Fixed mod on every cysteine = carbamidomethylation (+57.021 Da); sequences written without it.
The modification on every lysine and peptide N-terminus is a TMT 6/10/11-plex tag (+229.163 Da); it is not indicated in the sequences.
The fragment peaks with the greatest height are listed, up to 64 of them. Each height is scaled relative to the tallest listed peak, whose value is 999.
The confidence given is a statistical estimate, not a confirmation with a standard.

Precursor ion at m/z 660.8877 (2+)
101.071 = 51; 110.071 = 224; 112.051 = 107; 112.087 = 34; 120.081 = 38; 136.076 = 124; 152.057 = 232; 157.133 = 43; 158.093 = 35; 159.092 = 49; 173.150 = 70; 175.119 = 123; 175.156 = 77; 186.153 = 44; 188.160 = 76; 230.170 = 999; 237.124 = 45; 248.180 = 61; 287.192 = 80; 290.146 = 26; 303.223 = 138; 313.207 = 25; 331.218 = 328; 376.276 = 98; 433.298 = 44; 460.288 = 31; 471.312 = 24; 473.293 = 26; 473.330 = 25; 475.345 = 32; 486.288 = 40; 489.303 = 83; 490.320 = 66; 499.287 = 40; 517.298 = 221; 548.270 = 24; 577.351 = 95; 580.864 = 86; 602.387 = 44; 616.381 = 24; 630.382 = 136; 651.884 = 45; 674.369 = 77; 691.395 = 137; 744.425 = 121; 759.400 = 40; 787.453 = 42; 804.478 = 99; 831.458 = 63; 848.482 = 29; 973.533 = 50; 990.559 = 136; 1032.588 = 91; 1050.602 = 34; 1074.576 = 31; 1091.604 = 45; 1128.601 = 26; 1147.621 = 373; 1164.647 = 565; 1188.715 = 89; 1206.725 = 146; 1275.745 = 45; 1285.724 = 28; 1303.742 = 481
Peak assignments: 490.320 -> y2; 577.351 -> y3; 691.395 -> y4; 804.478 -> y5; 990.559 -> y6; 331.218 -> b1; 517.298 -> b2; 630.382 -> b3; 744.425 -> b4; 831.458 -> b5; 1188.715 -> b6; 473.293 -> y2-NH3; 674.369 -> y4-NH3; 787.453 -> y5-NH3; 973.533 -> y6-NH3; 499.287 -> b2-H2O; 303.223 -> a1; 489.303 -> a2; 602.387 -> a3; 651.884 -> prec-H2O++; 159.092 -> W immonium; 230.170 -> cleaved tag
Leading candidate: TWLNSKN - 0.99
Chemical formula: C54[13C]8H99N13[15N]2O16
Species: Homo sapiens
Precursor neutral mass: 1319.761 Da
Stretches of unproven order: none

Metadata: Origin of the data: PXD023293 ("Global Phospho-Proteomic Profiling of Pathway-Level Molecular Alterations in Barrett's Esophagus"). The specimen is from Homo sapiens. Conditions of this sample: material: esophageal biopsy; multiplexed: Barrett's esophagus, paired adjacent normal and non-Barrett's control biopsies. The protein sample was treated with trypsin for digestion. Instrument used: Q Exactive HF-X. Fragment m/z values are singly charged equivalents where a charge could be assigned, and as recorded otherwise.